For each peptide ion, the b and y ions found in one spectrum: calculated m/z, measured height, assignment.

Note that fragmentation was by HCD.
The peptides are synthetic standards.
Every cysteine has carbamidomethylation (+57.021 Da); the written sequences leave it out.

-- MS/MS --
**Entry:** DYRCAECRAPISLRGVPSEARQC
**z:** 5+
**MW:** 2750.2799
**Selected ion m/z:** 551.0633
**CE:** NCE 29
mz[179.048] = 307 = y1
mz[267.626] = 27 = y4++
mz[307.107] = 17 = y2
mz[333.637] = 8 = b5++
mz[371.152] = 16 = b8+++
mz[394.831] = 53 = b9+++
mz[398.158] = 12 = b6++
mz[424.190] = 30 = y7++
mz[427.182] = 18 = b10+++
mz[463.208] = 175 = y3
mz[534.245] = 502 = y4
mz[556.224] = 26 = b8++
mz[580.285] = 11 = y10++
mz[583.615] = 16 = b14+++
mz[591.743] = 208 = b9++
mz[602.623] = 92 = b15+++
mz[635.645] = 999 = b16+++
mz[636.828] = 21 = y11++
mz[653.000] = 101 = y17+++
mz[663.288] = 184 = y5
mz[680.344] = 170 = y12++
mz[696.014] = 46 = y18+++
mz[696.811] = 22 = b11++
mz[697.007] = 369 = b18+++
mz[736.886] = 21 = y13++
mz[740.021] = 188 = b19+++
mz[750.320] = 59 = y6
mz[763.700] = 12 = b20+++
mz[795.309] = 31 = b6

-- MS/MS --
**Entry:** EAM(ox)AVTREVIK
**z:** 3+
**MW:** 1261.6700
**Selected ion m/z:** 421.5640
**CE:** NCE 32
mz[147.113] = 919 = y1
mz[201.087] = 42 = b2
mz[260.197] = 217 = y2
mz[322.708] = 43 = y5++
mz[348.122] = 16 = b3
mz[359.265] = 47 = y3
mz[373.232] = 622 = y6++
mz[422.766] = 511 = y7++
mz[458.285] = 999 = y8++
mz[488.308] = 23 = y4
mz[531.802] = 182 = y9++
mz[567.321] = 47 = y10++
mz[644.409] = 25 = y5
mz[745.457] = 177 = y6
mz[844.525] = 67 = y7
mz[904.419] = 11 = b8
mz[915.562] = 53 = y8

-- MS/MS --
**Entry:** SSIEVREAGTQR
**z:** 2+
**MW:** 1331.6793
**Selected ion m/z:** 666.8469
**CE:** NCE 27
mz[175.119] = 330 = y1
mz[303.178] = 37 = y2
mz[409.217] = 38 = y7++
mz[417.198] = 114 = b4
mz[458.752] = 999 = y8++
mz[461.247] = 74 = y4
mz[516.266] = 41 = b5
mz[532.284] = 271 = y5
mz[579.815] = 41 = y10++
mz[661.326] = 175 = y6
mz[672.367] = 72 = b6
mz[801.410] = 254 = b7
mz[872.447] = 94 = b8
mz[929.469] = 30 = b9
mz[1030.516] = 58 = b10
mz[1158.575] = 205 = b11

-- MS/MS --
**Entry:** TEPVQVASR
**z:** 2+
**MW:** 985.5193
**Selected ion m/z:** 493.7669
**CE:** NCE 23
mz[175.119] = 3 = y1
mz[231.098] = 216 = b2
mz[262.151] = 6 = y2
mz[280.661] = 1 = y5++
mz[328.150] = 7 = b3
mz[330.195] = 1 = y6++
mz[333.188] = 17 = y3
mz[378.722] = 999 = y7++
mz[427.219] = 7 = b4
mz[432.257] = 24 = y4
mz[443.243] = 7 = y8++
mz[555.277] = 6 = b5
mz[560.315] = 55 = y5
mz[654.346] = 4 = b6
mz[659.383] = 13 = y6
mz[725.383] = 2 = b7
mz[756.436] = 317 = y7

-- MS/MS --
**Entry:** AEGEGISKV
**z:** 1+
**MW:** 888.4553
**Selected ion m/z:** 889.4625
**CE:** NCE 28
mz[201.087] = 152 = b2
mz[246.181] = 256 = y2
mz[333.213] = 999 = y3
mz[387.151] = 194 = b4
mz[503.319] = 772 = y5
mz[557.257] = 635 = b6
mz[644.289] = 403 = b7
mz[689.383] = 902 = y7
mz[772.384] = 450 = b8

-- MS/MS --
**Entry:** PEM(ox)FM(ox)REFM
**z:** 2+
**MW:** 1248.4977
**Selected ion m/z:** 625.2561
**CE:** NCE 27
mz[150.058] = 207 = y1
mz[227.103] = 861 = b2
mz[297.127] = 240 = y2
mz[374.138] = 394 = b3
mz[412.675] = 72 = b6++
mz[477.196] = 583 = b7++
mz[512.208] = 63 = y7++
mz[521.206] = 80 = b4
mz[550.731] = 999 = b8++
mz[582.270] = 200 = y4
mz[668.242] = 65 = b5
mz[729.306] = 168 = y5
mz[824.343] = 54 = b6
mz[876.374] = 500 = y6
mz[953.386] = 192 = b7
mz[1023.410] = 821 = y7
mz[1100.454] = 85 = b8
mz[1152.452] = 461 = y8

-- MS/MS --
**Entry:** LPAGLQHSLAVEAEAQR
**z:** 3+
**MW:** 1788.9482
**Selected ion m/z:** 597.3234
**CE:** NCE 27
mz[175.119] = 73 = y1
mz[211.144] = 211 = b2
mz[282.181] = 70 = b3
mz[287.651] = 21 = y5++
mz[303.178] = 70 = y2
mz[339.203] = 38 = b4
mz[352.172] = 31 = y6++
mz[359.206] = 91 = b7++
mz[374.215] = 232 = y3
mz[401.706] = 97 = y7++
mz[402.722] = 458 = b8++
mz[437.225] = 18 = y8++
mz[452.287] = 18 = b5
mz[459.264] = 260 = b9++
mz[493.767] = 11 = y9++
mz[494.782] = 656 = b10++
mz[503.257] = 331 = y4
mz[537.283] = 15 = y10++
mz[544.317] = 167 = b11++
mz[574.294] = 778 = y5
mz[580.345] = 46 = b6
mz[605.812] = 105 = y11++
mz[608.838] = 213 = b12++
mz[644.356] = 64 = b13++
mz[669.842] = 20 = y12++
mz[703.337] = 999 = y6
mz[708.878] = 38 = b14++
mz[717.404] = 54 = b7
mz[726.384] = 26 = y13++
mz[754.894] = 346 = y14++
mz[790.413] = 947 = y15++
mz[802.405] = 510 = y7
mz[804.436] = 116 = b8
mz[838.939] = 792 = y16++
mz[873.442] = 551 = y8
mz[917.520] = 56 = b9
mz[986.527] = 164 = y9
mz[988.557] = 197 = b10
mz[1073.559] = 128 = y10
mz[1087.626] = 66 = b11
mz[1210.617] = 40 = y11
mz[1216.668] = 15 = b12
mz[1338.676] = 13 = y12

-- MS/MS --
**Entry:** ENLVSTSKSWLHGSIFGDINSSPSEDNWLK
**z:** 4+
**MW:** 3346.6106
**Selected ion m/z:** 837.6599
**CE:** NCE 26
mz[147.113] = 129 = y1
mz[244.093] = 134 = b2
mz[260.197] = 80 = y2
mz[357.177] = 176 = b3
mz[446.276] = 35 = y3
mz[456.245] = 86 = b4
mz[494.740] = 999 = y8++
mz[538.256] = 128 = y9++
mz[560.319] = 41 = y4
mz[623.327] = 49 = b11++
mz[653.658] = 63 = b18+++
mz[675.346] = 66 = y5
mz[691.857] = 86 = b12++
mz[758.378] = 148 = b21+++
mz[763.884] = 50 = b14++
mz[801.385] = 68 = y21+++
mz[804.389] = 70 = y6
mz[819.740] = 99 = b23+++
mz[820.426] = 176 = b15++
mz[891.421] = 211 = y7
mz[893.960] = 65 = b16++
mz[922.471] = 142 = b17++
mz[946.484] = 85 = b9
mz[979.984] = 725 = b18++
mz[988.473] = 998 = y8
mz[1035.516] = 61 = y28+++
mz[1036.526] = 379 = b19++
mz[1075.505] = 161 = y9
mz[1093.547] = 211 = b20++
mz[1137.063] = 66 = b21++
mz[1162.537] = 145 = y10

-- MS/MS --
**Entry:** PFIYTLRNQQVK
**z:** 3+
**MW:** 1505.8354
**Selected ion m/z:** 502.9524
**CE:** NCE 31
mz[147.113] = 66 = y1
mz[245.128] = 126 = b2
mz[246.181] = 22 = y2
mz[358.213] = 20 = b3
mz[374.240] = 5 = y3
mz[443.267] = 5 = y7++
mz[493.791] = 35 = y8++
mz[503.279] = 999 = b8++
mz[521.276] = 5 = b4
mz[567.309] = 23 = b9++
mz[575.322] = 153 = y9++
mz[616.341] = 12 = y5
mz[631.338] = 16 = b10++
mz[631.864] = 311 = y10++
mz[705.399] = 281 = y11++
mz[986.574] = 14 = y8
mz[1149.637] = 14 = y9

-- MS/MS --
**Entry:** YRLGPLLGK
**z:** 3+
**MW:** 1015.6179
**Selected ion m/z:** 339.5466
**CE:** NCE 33
mz[147.113] = 218 = y1
mz[159.113] = 12 = y3++
mz[204.134] = 699 = y2
mz[245.642] = 11 = b4++
mz[264.181] = 32 = y5++
mz[294.169] = 62 = b5++
mz[317.218] = 350 = y3
mz[320.172] = 244 = b2
mz[430.302] = 112 = y4
mz[433.256] = 51 = b3
mz[490.277] = 999 = b4
mz[527.355] = 19 = y5
mz[584.377] = 10 = y6
mz[587.330] = 27 = b5
mz[700.414] = 60 = b6